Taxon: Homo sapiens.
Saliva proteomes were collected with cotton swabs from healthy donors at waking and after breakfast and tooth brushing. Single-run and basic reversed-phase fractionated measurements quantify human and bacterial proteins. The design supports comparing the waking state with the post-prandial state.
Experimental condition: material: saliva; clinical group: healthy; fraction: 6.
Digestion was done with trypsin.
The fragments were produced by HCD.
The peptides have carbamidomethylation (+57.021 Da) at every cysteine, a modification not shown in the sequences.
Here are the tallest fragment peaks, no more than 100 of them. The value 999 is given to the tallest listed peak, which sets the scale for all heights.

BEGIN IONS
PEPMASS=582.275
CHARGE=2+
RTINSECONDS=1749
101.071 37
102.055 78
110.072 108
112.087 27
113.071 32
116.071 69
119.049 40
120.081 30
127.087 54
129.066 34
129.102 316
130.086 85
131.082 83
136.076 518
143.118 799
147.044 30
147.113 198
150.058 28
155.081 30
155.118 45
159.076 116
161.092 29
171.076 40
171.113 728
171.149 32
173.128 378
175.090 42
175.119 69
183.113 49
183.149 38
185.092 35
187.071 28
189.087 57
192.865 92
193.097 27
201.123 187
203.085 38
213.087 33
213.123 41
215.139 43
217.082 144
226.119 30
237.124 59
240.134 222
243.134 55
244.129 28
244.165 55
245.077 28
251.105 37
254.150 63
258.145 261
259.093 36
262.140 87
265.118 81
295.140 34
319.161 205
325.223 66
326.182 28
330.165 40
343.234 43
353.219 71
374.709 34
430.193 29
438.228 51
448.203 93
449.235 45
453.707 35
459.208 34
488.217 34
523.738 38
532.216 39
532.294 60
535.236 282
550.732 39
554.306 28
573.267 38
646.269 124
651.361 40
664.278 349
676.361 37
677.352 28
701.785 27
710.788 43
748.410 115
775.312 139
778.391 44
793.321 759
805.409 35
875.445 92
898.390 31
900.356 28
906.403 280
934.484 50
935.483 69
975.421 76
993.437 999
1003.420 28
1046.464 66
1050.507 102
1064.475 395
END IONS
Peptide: VASLEESEGN[Deamidated]K (prob. 99%)
Mods: deamidation on N10 | Molecular formula: C47H78N12O22 | Explained intensity: 72%
Identified fragments: 102.055 [Imm-E]; 129.102 [y1-H2O]; 130.086 [y1-NH3]; 131.082 [internal AS-CO]; 143.118 [a2]; 147.113 [y1]; 159.076 [internal AS]; 171.113 [b2]; 173.128 [internal SL-CO]; 183.113 [internal SL-H2O]; 187.071 [internal EG]; 189.087 [internal ES-CO]; 201.123 [internal SL]; 215.139 [internal LE-CO]; 217.082 [internal ES]; 240.134 [b3-H2O]; 243.134 [internal LE]; 244.129 [y2-H2O]; 258.145 [b3]; 259.093 [internal EE]; 262.140 [y2]; 319.161 [y3]; 330.165 [internal SLE]; 353.219 [b4-H2O]; 430.193 [y4-H2O]; 448.203 [y4]; 453.707 [y8^2]; 459.208 [internal SLEE]; 488.217 [y9-H2O^2]; 523.738 [y10-H2O^2]; 535.236 [y5]; 573.267 [precursor-H2O^2]; 646.269 [y6-H2O]; 664.278 [y6]; 775.312 [y7-H2O]; 793.321 [y7]; 906.403 [y8]; 975.421 [y9-H2O]; 993.437 [y9]; 1046.464 [y10-H2O]; 1064.475 [y10]